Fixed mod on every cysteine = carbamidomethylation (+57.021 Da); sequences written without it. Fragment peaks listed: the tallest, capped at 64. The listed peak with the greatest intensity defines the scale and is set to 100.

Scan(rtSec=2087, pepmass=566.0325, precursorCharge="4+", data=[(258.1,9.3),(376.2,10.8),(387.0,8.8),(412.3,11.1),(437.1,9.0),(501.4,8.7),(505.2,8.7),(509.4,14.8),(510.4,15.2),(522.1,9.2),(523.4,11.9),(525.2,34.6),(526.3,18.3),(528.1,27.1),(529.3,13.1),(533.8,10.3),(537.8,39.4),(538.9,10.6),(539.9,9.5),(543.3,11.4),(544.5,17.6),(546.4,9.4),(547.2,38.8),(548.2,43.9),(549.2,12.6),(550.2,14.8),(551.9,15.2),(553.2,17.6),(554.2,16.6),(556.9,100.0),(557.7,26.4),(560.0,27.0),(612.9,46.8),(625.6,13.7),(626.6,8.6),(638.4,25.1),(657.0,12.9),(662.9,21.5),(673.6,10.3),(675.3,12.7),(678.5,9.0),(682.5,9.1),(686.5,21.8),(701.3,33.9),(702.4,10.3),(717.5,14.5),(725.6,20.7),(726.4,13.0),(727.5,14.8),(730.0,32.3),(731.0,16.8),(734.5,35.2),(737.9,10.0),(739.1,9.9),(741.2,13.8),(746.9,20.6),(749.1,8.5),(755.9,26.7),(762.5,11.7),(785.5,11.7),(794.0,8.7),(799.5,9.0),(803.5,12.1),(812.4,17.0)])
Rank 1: CPECKQSFGLSSELLLHQK
Confidence: very strong
PTMs: only the fixed ones
Precursor error: +1.3 ppm
Matched intensity: 33%
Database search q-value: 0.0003
Measured neutral mass: 2260.101 Da
Stretches of unproven order: E3-C4, S11-E13, H17-K19
Fragment ions: 258.1 b(2); 412.3 y(3); 525.2 y(4); 528.1 y(9)++; 547.2 b(4); 548.2 b(9)++; 612.9 y(11)++; 638.4 y(5); 675.3 b(5); 686.5 y(12)++; 701.3 y(18)+++; 730.0 y(13)++; 755.9 b(13)++; 794.0 y(14)++; 812.4 b(14)++

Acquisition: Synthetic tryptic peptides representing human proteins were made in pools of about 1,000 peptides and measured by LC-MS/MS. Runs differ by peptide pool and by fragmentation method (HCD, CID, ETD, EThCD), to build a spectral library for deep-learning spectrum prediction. Experimental condition: run type: standard; material: synthetic tryptic peptide pool. Peptides were fragmented with CID and the spectra were recorded on Orbitrap Fusion ETD. Low-resolution MS/MS; allow 0.5 m/z on fragment masses. Source: synthetic peptides.